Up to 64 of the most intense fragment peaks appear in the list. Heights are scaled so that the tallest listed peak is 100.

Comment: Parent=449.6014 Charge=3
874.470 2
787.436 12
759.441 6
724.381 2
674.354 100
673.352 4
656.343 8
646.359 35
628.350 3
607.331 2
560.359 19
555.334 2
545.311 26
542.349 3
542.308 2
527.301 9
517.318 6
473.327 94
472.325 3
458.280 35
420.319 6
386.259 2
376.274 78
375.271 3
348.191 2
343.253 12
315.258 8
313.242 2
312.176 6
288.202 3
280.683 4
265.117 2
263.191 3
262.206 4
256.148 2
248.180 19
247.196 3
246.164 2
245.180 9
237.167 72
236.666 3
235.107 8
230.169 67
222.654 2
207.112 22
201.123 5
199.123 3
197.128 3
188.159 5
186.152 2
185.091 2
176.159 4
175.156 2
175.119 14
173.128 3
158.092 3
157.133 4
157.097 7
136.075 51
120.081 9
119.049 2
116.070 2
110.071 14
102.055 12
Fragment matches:
376.27 → y1
473.33 → y2
237.17 → y2²⁺
560.36 → y3
280.68 → y3²⁺
343.25 → b1
458.28 → b2
545.31 → b3
674.35 → b4
787.44 → b5
874.47 → b6
542.35 → y3-H2O
527.30 → b3-H2O
656.34 → b4-H2O
315.26 → a1
517.32 → a3
646.36 → a4
759.44 → a5
157.10 → internal SP-CO
173.13 → internal IS-CO
185.09 → internal SP
201.12 → internal IS
102.06 → E immonium
230.17 → cleaved tag
Candidates, best first:
1) (tmt)-IDSEISPK(tmt) (firm, 99%)
Elemental formula: C54[13C]8H105N11[15N]2O19; Bonds covered: 7 of 7; Species: Mus musculus; Order taken from the database: none

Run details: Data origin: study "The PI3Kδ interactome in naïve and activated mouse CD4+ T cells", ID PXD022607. The sample comes from Mus musculus. Experimental condition: material: CD4+ T cell blasts; extract: streptavidin affinity purification; mixed: p110δ-AviTag vs control pull-down, unstimulated vs TCR-stimulated. Proteins were digested with trypsin. Fragmentation: HCD; instrument: Q Exactive Plus.